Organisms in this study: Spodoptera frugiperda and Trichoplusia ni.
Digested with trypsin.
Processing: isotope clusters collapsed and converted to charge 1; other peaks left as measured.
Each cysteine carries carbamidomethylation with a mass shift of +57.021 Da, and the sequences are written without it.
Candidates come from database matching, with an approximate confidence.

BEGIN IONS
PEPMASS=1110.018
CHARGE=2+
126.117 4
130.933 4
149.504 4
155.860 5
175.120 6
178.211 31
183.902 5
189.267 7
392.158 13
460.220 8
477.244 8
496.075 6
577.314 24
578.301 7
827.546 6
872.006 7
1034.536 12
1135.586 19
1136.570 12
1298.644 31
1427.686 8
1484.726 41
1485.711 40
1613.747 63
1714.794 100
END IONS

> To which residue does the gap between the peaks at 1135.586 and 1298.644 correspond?
With a residue mass of 163.063, tyrosine (Y) matches the gap of 163.058.

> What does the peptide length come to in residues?
20 residues long.

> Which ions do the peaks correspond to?
175.12 y1 | 392.16 b4 | 577.31 y5 | 1034.54 y9 | 1135.59 y10 | 1298.64 y11 | 1427.69 y12 | 1484.73 y13 | 1613.75 y14 | 1714.79 y15

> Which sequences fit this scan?
YGGNITEGEYTSEQIGTMLR, 0.99

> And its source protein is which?
SFRICE_014156 (SFRICE_014156, A0A2H1V3C7, Spodoptera frugiperda), residues 176 to 195 (not unique: other genes encoding it, 2).